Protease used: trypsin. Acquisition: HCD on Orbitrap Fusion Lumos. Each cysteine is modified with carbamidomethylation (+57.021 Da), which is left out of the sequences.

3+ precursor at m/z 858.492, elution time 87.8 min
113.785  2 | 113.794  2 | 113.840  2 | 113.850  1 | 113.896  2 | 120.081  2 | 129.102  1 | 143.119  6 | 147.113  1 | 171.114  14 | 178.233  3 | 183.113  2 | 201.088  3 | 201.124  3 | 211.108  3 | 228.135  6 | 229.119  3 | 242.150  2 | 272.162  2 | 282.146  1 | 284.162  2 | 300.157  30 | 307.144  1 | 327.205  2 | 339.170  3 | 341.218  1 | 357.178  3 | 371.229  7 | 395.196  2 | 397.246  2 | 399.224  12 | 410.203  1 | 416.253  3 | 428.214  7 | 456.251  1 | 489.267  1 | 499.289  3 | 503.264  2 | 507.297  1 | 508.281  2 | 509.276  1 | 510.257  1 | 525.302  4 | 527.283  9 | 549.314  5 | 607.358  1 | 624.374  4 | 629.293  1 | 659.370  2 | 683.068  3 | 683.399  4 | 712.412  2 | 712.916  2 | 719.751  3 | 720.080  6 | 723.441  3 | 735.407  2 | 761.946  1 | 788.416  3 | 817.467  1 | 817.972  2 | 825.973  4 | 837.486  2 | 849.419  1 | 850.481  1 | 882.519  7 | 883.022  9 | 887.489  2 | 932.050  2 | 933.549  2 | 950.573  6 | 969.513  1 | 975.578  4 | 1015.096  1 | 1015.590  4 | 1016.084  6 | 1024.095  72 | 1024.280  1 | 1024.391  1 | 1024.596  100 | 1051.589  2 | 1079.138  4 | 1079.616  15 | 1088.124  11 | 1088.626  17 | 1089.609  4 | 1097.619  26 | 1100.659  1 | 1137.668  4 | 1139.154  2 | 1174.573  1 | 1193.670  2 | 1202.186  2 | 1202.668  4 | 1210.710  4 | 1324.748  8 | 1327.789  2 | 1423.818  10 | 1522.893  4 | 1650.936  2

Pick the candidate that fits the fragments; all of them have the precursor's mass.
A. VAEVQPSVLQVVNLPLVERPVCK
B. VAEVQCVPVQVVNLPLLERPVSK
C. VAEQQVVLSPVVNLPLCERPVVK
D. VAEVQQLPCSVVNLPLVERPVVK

Option: A; peptide: VAEVQPSVLQVVNLPLVERPVCK. Matching the b and y ions to the spectrum gives 28 for A, 9 for B, 16 for C and 9 for D.

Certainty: 0.99
Interpreted peaks: y1-H2O 129.102; a2 143.119; y1 147.113; b2 171.114; internal AE 201.088; internal EV-CO 201.124; internal EV-H2O 211.108; internal VQ 228.135; internal EV 229.119; internal LQ 242.150; a3 272.162; b3-H2O 282.146; internal PSV 284.162; b3 300.157; y2 307.144; internal QVV 327.205; internal EVQ-H2O 339.170; internal VLQ 341.218; internal EVQ 357.178; a4 371.229; internal PSVL 397.246; b4 399.224; internal AEVQ 428.214; a5 499.289; y4 503.264; b5-H2O 509.276; b5-NH3 510.257; internal PSVLQ 525.302; b5 527.283; y9²⁺ 549.314; internal PSVLQV 624.374; y5 659.370; y12²⁺ 712.412; y12²⁺ 13C 712.916; y13²⁺ 761.946; y6 788.416; y14-NH3²⁺ 817.467; y14-NH3²⁺ 13C 817.972; y14²⁺ 825.973; y15²⁺ 882.519; y15²⁺ 13C 883.022; y7 887.489; y16²⁺ 932.050; y17²⁺ 975.578; y18-H2O²⁺ 1015.096; y18-NH3²⁺ 1015.590; y18-NH3²⁺ 13C 1016.084; y18²⁺ 1024.095; y18²⁺ 13C 1024.596; b10 1051.589; y19-H2O²⁺ 1079.138; y9-H2O 1079.616; y19²⁺ 1088.124; y19²⁺ 13C 1088.626; y9 1097.619; y20²⁺ 1137.668; y10-NH3 1193.670; y21²⁺ 1202.186; y10 1210.710; y11 1324.748; y12 1423.818; y13 1522.893; y14 1650.936